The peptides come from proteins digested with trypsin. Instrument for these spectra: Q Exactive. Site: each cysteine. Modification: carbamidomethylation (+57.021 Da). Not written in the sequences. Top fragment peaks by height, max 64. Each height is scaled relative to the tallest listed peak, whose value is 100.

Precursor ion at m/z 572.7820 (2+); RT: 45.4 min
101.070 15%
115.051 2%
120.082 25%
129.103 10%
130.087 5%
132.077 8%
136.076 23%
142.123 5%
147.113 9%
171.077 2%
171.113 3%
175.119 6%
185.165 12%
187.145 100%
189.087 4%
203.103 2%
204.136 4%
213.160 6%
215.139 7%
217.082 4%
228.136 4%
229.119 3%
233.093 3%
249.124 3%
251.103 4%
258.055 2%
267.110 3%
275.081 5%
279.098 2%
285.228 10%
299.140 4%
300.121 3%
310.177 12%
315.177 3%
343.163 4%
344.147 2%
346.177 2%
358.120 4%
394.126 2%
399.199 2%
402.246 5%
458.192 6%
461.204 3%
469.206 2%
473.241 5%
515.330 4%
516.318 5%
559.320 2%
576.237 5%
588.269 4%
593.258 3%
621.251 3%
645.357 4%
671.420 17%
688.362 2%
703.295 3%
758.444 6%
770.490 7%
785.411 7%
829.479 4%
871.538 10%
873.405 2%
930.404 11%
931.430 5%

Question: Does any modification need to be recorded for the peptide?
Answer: No reportable modification.

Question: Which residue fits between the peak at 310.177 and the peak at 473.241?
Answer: The spacing comes out at 163.064. That corresponds to tyrosine (Y), residue mass 163.063.

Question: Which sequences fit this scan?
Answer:
- TLGGLDDYYK | 99%

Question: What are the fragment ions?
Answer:
129.10  y1-18
130.09  y1-17
136.08  immonium Y
147.11  y1
187.15  a2
215.14  b2
228.14  int. LGG
310.18  y2
343.16  int. GGLD
344.15  int. LDD
394.13  int. DDY
473.24  y3
588.27  y4
703.30  y5
873.41  y7
Probable second peptide in the scan: NCTVGVIGLGR [z=2] - y1 175.12, b2 275.08, y4 402.25, y5 515.33, y7 671.42, y8 770.49, y9 871.54